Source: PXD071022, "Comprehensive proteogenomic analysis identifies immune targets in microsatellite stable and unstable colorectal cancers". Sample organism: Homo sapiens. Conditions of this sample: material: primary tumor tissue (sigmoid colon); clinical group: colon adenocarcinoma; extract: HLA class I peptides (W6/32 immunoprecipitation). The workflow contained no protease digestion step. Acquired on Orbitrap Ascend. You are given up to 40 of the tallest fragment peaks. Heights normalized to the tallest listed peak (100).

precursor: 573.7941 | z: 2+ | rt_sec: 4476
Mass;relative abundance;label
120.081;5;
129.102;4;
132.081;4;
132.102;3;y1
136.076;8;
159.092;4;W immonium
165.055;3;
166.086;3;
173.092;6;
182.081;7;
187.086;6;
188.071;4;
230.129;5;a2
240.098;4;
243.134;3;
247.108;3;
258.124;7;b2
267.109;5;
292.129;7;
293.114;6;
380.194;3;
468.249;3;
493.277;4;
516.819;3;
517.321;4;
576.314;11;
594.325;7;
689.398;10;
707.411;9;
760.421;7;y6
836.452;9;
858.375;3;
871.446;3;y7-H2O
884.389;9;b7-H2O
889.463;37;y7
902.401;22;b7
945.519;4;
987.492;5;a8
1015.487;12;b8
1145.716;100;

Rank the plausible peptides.
#1 AWEERETIL - 0.99
Probably mixed in: HEIITLEQY (2+, m/z 573.30): y1 182.08, b2 267.11, b3 380.19, b4 493.28, b5 594.33, b6 707.41, b7 836.45